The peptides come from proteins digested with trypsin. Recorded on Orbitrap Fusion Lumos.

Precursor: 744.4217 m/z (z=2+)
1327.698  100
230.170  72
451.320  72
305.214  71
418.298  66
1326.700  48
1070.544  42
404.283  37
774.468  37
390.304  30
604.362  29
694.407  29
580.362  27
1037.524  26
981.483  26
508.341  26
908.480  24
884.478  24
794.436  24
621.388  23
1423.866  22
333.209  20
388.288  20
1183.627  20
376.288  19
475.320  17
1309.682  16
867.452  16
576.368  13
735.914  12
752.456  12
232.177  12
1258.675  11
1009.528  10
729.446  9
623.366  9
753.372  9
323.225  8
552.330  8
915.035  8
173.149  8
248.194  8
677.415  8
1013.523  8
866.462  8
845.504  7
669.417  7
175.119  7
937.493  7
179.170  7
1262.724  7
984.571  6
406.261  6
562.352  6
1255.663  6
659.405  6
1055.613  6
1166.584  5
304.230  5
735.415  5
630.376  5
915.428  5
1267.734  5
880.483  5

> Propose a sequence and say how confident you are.
- (tmtpro)-LGEW(kyn)NEK(tmtpro) | high, 90%

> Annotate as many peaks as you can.
intact tag 305.214
a(1) 390.304
b(1) 418.298
y(1) 451.320
b(2) 475.320
y(2)-H2O 562.352
a(3) 576.368
y(2) 580.362
b(3) 604.362
y(3) 694.407
parent-H2O²⁺ 735.415
parent-NH3²⁺ 735.914
b(4) 794.436
y(4)-H2O 866.462
y(4)-NH3 867.452
a(5) 880.483
y(4) 884.478
b(5) 908.480
a(6) 1009.528
y(5) 1013.523
b(6) 1037.524
y(6) 1070.544

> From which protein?
Tumor protein D54 (Tpd52l2, Q9CYZ2), residues 113 to 119.

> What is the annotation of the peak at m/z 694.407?
Ion: y(3). m/z: 694.407. Corresponds to the last 3 residues (NEK), charge 1+.